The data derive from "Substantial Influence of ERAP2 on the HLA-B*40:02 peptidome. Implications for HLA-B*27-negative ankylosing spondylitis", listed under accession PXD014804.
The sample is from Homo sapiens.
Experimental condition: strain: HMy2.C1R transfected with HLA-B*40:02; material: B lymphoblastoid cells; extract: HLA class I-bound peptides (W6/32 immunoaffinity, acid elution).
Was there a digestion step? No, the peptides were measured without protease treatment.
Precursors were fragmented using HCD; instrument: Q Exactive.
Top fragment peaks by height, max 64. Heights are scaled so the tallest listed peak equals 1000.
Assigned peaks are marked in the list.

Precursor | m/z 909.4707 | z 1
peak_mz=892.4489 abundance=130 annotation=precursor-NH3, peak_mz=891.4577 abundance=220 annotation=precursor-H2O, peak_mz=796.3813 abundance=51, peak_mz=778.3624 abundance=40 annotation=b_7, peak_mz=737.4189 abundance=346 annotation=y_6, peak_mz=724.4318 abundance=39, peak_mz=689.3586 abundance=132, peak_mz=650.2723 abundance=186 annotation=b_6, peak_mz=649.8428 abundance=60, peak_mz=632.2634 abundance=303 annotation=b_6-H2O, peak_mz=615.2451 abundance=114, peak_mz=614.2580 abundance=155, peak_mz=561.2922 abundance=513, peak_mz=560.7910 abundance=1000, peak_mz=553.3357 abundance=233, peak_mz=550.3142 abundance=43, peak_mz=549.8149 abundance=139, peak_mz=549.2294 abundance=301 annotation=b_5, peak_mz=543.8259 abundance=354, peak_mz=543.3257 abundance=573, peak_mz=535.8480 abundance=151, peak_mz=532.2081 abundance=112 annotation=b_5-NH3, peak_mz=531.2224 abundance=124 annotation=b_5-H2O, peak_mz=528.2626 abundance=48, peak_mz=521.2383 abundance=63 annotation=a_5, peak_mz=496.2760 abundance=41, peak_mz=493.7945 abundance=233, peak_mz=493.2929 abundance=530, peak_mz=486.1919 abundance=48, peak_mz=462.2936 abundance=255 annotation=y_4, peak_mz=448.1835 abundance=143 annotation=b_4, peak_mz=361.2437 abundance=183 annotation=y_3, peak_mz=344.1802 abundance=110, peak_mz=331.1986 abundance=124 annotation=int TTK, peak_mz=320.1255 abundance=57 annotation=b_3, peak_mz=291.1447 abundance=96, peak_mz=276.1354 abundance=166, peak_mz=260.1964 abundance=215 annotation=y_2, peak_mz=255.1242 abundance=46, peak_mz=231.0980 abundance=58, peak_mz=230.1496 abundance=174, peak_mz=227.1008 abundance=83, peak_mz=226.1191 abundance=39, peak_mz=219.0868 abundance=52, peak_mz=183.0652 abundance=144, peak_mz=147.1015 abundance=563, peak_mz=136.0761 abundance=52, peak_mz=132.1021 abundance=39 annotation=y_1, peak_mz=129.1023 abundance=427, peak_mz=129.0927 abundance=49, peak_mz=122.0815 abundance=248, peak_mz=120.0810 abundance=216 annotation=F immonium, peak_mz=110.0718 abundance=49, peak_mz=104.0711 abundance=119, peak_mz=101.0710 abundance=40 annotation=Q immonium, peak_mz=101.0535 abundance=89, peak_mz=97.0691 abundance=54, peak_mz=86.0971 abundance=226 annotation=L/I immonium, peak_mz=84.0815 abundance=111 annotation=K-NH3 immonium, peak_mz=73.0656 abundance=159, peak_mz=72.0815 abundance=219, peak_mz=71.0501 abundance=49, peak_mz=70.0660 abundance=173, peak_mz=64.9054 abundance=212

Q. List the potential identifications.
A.
1. GDFQTTKL (0.99)

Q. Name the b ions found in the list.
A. b3, b4, b5, b6 and b7.